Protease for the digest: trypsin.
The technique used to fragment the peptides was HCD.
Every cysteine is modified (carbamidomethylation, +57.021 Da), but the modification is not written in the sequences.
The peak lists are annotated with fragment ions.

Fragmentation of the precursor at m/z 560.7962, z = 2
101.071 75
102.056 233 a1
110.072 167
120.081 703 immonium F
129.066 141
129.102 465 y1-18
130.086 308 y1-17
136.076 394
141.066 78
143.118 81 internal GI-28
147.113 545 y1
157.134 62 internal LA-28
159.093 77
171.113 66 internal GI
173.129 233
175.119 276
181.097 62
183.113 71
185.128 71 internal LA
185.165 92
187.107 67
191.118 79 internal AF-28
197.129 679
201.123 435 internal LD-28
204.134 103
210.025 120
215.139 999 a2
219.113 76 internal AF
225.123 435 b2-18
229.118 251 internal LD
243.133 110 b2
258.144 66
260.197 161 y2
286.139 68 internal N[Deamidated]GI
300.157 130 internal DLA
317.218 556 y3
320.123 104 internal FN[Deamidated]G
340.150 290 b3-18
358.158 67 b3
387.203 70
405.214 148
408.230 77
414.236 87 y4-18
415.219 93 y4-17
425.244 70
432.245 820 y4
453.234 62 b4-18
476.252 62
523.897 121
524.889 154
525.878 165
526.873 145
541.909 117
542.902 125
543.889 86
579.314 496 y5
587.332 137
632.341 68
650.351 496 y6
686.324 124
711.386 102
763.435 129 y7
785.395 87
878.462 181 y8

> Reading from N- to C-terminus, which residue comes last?
That is lysine (K).

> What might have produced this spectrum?
ELDLAFN[Deamidated]GIK
Assignment confidence: very high, 99%
Not ruled out: none in contention

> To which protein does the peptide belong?
X-ray radiation resistance-associated protein 1 (XRRA1, Q6P2D8), residues 144 to 153.